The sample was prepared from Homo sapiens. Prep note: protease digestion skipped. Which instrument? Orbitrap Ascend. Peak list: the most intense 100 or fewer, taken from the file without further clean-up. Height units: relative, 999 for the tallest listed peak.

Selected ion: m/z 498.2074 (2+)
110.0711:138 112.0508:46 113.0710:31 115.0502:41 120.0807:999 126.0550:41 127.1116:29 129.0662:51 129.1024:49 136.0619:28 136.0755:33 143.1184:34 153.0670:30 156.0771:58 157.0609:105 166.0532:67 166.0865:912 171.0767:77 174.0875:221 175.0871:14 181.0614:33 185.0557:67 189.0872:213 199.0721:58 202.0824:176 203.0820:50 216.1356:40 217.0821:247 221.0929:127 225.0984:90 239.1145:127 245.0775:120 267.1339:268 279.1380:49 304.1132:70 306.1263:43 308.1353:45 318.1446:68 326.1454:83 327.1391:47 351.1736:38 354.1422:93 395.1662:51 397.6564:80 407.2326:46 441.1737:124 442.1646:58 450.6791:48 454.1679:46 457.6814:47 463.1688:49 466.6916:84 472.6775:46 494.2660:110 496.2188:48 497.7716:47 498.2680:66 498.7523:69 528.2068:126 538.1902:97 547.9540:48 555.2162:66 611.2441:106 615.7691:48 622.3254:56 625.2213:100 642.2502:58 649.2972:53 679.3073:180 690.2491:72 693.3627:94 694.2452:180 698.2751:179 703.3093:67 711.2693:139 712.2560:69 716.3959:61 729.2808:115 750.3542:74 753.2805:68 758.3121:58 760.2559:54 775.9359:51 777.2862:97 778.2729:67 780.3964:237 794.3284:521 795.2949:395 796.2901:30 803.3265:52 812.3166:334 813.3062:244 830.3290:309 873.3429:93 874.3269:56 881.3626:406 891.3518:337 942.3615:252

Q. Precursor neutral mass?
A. 994.400 Da [(m/z − 1.00728) × 2].

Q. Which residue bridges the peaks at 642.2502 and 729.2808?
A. The gap comes to 87.0306. The residue that fits is serine (S), residue mass 87.0320.

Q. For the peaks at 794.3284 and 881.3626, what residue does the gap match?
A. That is a gap of 87.0342, so it matches serine (S) (residue mass 87.0320).

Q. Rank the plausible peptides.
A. NSDTHSSTF
Estimated probability: 99%
Runners-up: n/a

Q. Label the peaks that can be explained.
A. 166.09 -> y1; 267.13 -> y2; 679.31 -> y6; 794.33 -> y7; 881.36 -> y8; 202.08 -> b2; 555.22 -> b5; 642.25 -> b6; 729.28 -> b7; 830.33 -> b8; 185.06 -> b2-NH3; 538.19 -> b5-NH3; 625.22 -> b6-NH3; 711.27 -> b7-H2O; 712.26 -> b7-NH3; 812.32 -> b8-H2O; 813.31 -> b8-NH3; 174.09 -> a2; 171.08 -> int. ST-H2O; 189.09 -> int. ST; 225.10 -> int. HS; 239.11 -> int. TH; 308.14 -> int. THS-H2O; 326.15 -> int. THS; 354.14 -> int. DTH; 441.17 -> int. SDTH; 110.07 -> imm H; 120.08 -> imm F
Likely interfering peptide: SESAQSKM(ox)L [z=2] - 217.08 -> b2; 279.14 -> y2; 304.11 -> b3; 407.23 -> y3; 494.27 -> y4; 622.33 -> y5; 693.36 -> y6; 780.40 -> y7